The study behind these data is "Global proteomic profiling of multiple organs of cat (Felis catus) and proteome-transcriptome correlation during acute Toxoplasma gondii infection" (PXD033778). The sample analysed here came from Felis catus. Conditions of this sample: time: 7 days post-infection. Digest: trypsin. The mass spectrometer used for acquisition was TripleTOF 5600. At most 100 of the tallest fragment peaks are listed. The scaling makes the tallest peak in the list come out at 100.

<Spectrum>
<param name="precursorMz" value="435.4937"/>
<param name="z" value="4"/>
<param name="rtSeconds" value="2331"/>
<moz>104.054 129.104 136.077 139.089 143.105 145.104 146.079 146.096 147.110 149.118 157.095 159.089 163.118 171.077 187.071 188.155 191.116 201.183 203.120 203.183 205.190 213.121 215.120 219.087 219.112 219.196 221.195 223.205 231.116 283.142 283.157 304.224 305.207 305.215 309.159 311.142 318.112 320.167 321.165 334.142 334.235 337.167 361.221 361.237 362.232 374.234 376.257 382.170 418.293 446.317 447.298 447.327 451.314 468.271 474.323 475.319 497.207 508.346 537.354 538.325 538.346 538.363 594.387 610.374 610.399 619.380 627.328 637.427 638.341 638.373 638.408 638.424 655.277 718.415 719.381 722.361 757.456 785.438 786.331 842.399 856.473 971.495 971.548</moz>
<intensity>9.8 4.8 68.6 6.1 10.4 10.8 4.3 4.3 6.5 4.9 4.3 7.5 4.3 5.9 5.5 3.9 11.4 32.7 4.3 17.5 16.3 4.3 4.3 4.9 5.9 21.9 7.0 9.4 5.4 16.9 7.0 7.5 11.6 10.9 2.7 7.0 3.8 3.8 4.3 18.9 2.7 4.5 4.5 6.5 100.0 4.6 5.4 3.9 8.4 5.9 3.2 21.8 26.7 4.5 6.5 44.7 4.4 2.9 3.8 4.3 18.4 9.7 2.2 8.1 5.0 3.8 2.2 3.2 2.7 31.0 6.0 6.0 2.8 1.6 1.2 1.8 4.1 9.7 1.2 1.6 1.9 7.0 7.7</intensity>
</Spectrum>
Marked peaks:
- y1 +K(+304.21), 451.31
- y2 +S, 538.35
- y3 +V, 637.43
- b1 +(+304.21)-G, 362.23
- b2 +I, 475.32
- b3 +Y, 638.37
- b4 +F, 785.44
- b5 +A, 856.47
- b6 +D, 971.50
- a1, 334.24
- a2, 447.33
- a3, 610.40
- int AD, 187.07
- int FA-CO, 191.12
- int MV-CO, 203.12
- int FA, 219.11
- int MV, 231.12
- int YFA, 382.17
- immonium M, 104.05
- immonium Y, 136.08
Ranked matches: {"(+304.21)-GIYFADMVSK(+304.21)": "99%"}
PTMs: an iTRAQ 8-plex tag on the N-terminus and an iTRAQ 8-plex tag on K10 | Molecular formula: C66[13C]14H127N17[15N]2O21S | Intensity explained: 48% | Taxon: Felis catus | Residues the ladder does not order: none